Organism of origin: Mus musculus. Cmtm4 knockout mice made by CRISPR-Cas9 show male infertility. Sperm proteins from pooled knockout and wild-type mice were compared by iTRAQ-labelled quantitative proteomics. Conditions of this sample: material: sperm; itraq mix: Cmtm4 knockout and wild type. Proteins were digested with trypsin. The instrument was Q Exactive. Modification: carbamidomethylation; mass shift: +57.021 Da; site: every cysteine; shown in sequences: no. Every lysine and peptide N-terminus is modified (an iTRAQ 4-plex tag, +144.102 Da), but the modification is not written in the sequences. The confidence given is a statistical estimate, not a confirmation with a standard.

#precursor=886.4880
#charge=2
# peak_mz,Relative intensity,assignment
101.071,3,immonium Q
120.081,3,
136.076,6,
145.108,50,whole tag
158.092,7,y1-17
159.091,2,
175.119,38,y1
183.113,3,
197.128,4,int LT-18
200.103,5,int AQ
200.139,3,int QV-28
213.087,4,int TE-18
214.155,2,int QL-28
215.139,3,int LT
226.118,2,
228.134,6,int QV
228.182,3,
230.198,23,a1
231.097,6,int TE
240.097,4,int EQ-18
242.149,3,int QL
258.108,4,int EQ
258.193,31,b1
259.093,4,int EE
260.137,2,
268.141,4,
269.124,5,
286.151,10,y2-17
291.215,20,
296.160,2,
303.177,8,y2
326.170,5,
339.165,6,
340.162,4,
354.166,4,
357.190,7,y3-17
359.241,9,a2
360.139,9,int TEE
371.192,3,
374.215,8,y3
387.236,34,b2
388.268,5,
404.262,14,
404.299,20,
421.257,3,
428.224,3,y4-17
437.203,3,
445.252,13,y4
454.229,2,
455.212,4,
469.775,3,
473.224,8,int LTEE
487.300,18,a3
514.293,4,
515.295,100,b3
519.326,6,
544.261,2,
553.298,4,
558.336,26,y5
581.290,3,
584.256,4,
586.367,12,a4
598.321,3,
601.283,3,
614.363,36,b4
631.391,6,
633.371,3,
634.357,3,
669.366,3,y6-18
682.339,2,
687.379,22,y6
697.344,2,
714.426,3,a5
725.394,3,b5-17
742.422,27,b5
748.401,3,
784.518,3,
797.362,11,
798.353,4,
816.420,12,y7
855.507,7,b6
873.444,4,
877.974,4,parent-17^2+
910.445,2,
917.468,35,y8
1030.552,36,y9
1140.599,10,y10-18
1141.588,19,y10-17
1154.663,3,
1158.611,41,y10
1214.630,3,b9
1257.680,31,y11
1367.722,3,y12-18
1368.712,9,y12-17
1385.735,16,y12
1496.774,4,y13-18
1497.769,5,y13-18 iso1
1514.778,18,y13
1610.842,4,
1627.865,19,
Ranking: {"LEQVQLTEELAAQR": "almost certain"}
Formula: C73[13C]3H130N21[15N]O26
Precursor error: +1.0 ppm
Cleavages seen: 13 of 13
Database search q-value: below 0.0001